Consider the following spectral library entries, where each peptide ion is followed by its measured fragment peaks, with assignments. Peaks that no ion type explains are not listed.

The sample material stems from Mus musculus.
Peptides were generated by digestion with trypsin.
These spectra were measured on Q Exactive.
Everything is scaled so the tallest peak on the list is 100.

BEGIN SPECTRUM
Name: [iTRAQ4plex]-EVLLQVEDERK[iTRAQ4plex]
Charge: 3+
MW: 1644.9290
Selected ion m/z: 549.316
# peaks
145.108 = 38 [tag ion],
246.157 = 13 [a1],
274.152 = 23 [b1],
288.683 = 71 [y3²⁺],
291.215 = 100 [y1],
373.220 = 26 [b2],
486.305 = 41 [b3],
580.823 = 26 [y8²⁺],
599.388 = 17 [b4],
637.365 = 22 [y9²⁺],
727.450 = 13 [b5],
919.498 = 21 [y6],
1047.555 = 14 [y7]
END SPECTRUM
P(correct): 99%

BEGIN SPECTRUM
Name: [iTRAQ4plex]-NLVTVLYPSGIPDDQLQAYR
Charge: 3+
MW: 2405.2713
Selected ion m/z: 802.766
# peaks
136.076 = 67 [imm Y],
145.108 = 22 [tag ion],
175.119 = 27 [y1],
185.092 = 21 [int. PS],
224.103 = 39 [int. PSG-H2O],
242.114 = 32 [int. PSG],
372.236 = 23 [b2],
471.305 = 38 [b3],
554.342 = 66 [b4-H2O],
572.354 = 40 [b4],
653.411 = 63 [b5-H2O],
671.423 = 54 [b5],
778.421 = 34 [y6],
784.506 = 57 [b6],
893.447 = 30 [y7],
1008.476 = 17 [y8],
1105.527 = 100 [y9]
END SPECTRUM
P(correct): 99%

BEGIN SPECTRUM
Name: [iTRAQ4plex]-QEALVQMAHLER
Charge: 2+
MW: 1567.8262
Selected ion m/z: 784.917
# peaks
110.071 = 56 [imm H],
145.108 = 90 [tag ion],
175.119 = 79 [y1],
273.168 = 56 [b1],
304.161 = 25 [y2],
402.211 = 45 [b2],
473.246 = 100 [b3],
586.332 = 60 [b4],
685.400 = 24 [b5],
756.380 = 25 [y6],
884.440 = 45 [y7],
983.508 = 55 [y8],
1096.596 = 36 [y9],
1167.632 = 41 [y10],
1296.669 = 41 [y11]
END SPECTRUM
P(correct): 99%

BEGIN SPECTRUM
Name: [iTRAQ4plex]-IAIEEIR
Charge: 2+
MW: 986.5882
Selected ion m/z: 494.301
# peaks
145.108 = 53 [tag ion],
158.092 = 16 [y1-NH3],
175.119 = 57 [y1],
185.129 = 9 [int. AI],
230.198 = 14 [a1],
243.134 = 10 [int. IE],
258.193 = 22 [b1],
259.092 = 8 [int. EE],
271.176 = 15 [y2-NH3],
288.203 = 79 [y2],
329.231 = 19 [b2],
372.176 = 9 [int. IEE],
414.320 = 9 [a3],
417.245 = 15 [y3],
442.315 = 17 [b3],
443.213 = 14 [int. AIEE],
546.288 = 11 [y4],
571.357 = 23 [b4],
659.373 = 18 [y5],
700.401 = 22 [b5],
730.410 = 100 [y6]
END SPECTRUM
P(correct): 95%
Other possibilities: [iTRAQ4plex]-LALEELR, 5%

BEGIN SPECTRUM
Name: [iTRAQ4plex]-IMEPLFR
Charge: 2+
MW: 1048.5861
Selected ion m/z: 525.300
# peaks
112.087 = 6 [imm R-NH3],
120.081 = 24 [imm F],
145.108 = 43 [tag ion],
158.092 = 16 [y1-NH3],
175.119 = 100 [y1],
183.149 = 8 [int. PL-CO],
211.144 = 11 [int. PL],
230.198 = 12 [a1],
258.193 = 24 [b1],
389.234 = 6 [b2],
515.298 = 24 [y4-NH3],
518.277 = 32 [b3],
532.324 = 77 [y4],
615.327 = 8 [b4],
661.368 = 12 [y5],
728.414 = 8 [b5],
792.411 = 87 [y6]
END SPECTRUM
P(correct): 99%